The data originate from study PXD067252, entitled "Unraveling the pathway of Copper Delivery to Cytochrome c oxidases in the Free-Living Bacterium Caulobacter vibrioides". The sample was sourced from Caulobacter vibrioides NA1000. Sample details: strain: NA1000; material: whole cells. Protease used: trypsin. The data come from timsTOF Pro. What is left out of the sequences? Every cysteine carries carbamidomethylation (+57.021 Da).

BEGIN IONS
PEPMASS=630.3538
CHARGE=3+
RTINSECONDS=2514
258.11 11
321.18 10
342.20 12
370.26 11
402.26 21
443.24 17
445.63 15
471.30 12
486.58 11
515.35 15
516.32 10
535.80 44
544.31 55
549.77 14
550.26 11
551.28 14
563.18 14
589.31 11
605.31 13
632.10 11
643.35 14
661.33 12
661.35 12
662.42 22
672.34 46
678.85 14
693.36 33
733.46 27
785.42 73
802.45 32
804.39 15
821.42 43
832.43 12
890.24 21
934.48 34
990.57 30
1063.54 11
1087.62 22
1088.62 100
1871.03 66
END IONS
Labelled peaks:
y4: 402.26
y5 +I: 515.35
y6 +F: 662.42
y7 +A: 733.46
y9 +QE: 990.57
y10 +P: 1087.62
y10 2+: 544.31
b7: 802.45
y10-NH3 2+: 535.80
b4-H2O: 443.24
b6-NH3: 672.34
b7-NH3: 785.42
b11-H2O 2+: 605.31
b12-H2O 2+: 678.85
int. QE: 258.11
Assignment: QFGKVEIPQEAFIAALK
Conf.: 0.90
Intensity explained: 45%
Bond coverage: 6 of 16
Species: Caulobacter vibrioides
Neutral mass: 1888.040 Da
Residues the ladder does not order: Q1-I7, Q9-E10, A14-K17